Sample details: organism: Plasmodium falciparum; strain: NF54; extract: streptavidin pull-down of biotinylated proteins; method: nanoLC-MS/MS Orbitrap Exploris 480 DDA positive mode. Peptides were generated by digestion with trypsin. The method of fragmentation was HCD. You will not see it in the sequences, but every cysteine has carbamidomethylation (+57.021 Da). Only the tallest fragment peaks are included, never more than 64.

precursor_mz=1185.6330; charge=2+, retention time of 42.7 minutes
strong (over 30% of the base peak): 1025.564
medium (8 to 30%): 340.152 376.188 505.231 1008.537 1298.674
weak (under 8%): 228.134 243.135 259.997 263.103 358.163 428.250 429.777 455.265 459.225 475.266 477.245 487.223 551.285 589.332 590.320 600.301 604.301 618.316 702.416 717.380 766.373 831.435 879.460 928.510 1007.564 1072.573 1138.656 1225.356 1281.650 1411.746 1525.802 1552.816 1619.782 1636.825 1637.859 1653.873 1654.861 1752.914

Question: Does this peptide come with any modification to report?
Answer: Nope.

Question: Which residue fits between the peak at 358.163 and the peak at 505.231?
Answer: Peak-to-peak difference 147.068; matches phenylalanine (F), residue mass 147.068.

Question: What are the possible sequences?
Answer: EIDFIVQNLCIPPEINNTIK
Estimated confidence: 90%

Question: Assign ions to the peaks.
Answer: int VQ (228.134), b2+ (243.135), int DF (263.103), b3-H2O+ (340.152), b3+ (358.163), int IDF (376.188), int IVQN (455.265), b4-H2O+ (487.223), b4+ (505.231), int PPEIN (551.285), y5+ (589.332), a5+ (590.320), b5-H2O+ (600.301), b5+ (618.316), y6+ (702.416), b6+ (717.380), y8+ (928.510), y9-H2O+ (1007.564), y9-NH3+ (1008.537), y9+ (1025.564), b9+ (1072.573), y10+ (1138.656), y11-NH3+ (1281.650), y11+ (1298.674), y12+ (1411.746), y13+ (1525.802), y14-NH3+ (1636.825), y14+ (1653.873), y15+ (1752.914)

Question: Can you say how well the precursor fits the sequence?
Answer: Computed m/z 1185.6223, giving +9.0 ppm error.

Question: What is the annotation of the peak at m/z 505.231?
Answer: At m/z 505.231: b4+, corresponding to the first 4 residues (EIDF), charge 1+.

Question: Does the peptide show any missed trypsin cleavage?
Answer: Missed cleavages: none.

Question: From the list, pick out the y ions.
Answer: y5, y6, y8, y9, y10, y11, y12, y13, y14 and y15.